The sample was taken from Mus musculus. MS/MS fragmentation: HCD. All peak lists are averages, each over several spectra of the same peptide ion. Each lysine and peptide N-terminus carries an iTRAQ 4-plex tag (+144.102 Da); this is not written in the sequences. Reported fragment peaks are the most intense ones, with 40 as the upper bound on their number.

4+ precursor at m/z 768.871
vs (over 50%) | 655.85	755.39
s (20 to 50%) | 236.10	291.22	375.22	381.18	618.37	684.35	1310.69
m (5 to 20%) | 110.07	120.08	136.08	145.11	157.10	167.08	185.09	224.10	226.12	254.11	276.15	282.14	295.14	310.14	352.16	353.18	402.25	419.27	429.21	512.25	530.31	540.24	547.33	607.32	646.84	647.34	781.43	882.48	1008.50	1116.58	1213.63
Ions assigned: 120.08 -> immonium F | 136.08 -> immonium Y | 145.11 -> intact tag | 157.10 -> internal PS-CO | 167.08 -> internal PS-H2O | 185.09 -> internal PS | 226.12 -> internal PQ | 276.15 -> b1 | 282.14 -> internal PPS | 291.22 -> y1 | 310.14 -> internal PPD | 375.22 -> b2 | 381.18 -> internal PPDA | 402.25 -> y2-NH3 | 419.27 -> y2 | 429.21 -> internal PPSF | 547.33 -> y3 | 607.32 -> y9^2 | 618.37 -> y4 | 646.84 -> y10-H2O^2 | 647.34 -> y10-NH3^2 | 655.85 -> y10^2 | 684.35 -> b5 | 755.39 -> b6 | 781.43 -> y5 | 882.48 -> y6 | 1008.50 -> b9-H2O | 1116.58 -> y8 | 1213.63 -> y9 | 1310.69 -> y10
Sequences that fit:
1) MVPPDAPSSVSTGS[+79.9663]PQPPSFTYAQQK: 0.45
2) MVPPDAPS[+79.9663]SVSTGSPQPPSFTYAQQK: 0.20
3) MVPPDAPSS[+79.9663]VSTGSPQPPSFTYAQQK: 0.20
4) MVPPDAPSSVS[+79.9663]TGSPQPPSFTYAQQK: 0.10
These differ only in where the modification sits.
Taxon: Mus musculus